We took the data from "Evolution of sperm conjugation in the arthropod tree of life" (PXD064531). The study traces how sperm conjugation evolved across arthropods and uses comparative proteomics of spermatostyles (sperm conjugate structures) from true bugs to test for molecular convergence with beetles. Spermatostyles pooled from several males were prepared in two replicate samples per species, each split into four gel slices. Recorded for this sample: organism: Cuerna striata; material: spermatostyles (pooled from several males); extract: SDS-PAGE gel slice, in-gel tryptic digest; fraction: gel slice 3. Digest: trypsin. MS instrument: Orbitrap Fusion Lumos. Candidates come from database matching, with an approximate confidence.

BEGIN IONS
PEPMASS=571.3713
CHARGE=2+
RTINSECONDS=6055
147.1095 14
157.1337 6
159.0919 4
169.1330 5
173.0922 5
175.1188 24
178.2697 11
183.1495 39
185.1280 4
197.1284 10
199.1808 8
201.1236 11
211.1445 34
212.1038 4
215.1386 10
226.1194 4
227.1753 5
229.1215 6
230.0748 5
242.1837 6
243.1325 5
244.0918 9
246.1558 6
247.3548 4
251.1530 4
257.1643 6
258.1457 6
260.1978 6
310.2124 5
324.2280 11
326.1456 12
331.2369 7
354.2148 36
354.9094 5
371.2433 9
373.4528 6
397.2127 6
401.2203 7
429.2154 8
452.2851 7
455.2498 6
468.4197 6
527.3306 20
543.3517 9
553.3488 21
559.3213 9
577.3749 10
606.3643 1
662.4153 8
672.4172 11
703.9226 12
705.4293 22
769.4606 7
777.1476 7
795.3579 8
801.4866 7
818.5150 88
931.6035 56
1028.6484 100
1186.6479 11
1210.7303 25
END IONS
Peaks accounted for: y2 (260.1978) | y3 (331.2369) | y5 (577.3749) | y6 (705.4293) | y7 (818.5150) | y8 (931.6035) | y9 (1028.6484) | b2 (211.1445) | b3 (324.2280) | y7-NH3 (801.4866) | a2 (183.1495) | AI-CO internal (157.1337) | AI internal (185.1280) | IL-CO internal (199.1808) | IL internal (227.1753) | PILQ internal (452.2851)
Proposed peptide: LPILQFVAIK, very high, 99%
Molecular formula: C57H96N12O12
Precursor error: +0.9 ppm
Backbone bonds with an ion: 7 of 9
Protein match: Nudix hydrolase domain-containing protein (g.2335, A0A1B6EWL6)
Precursor neutral mass: 1140.728 Da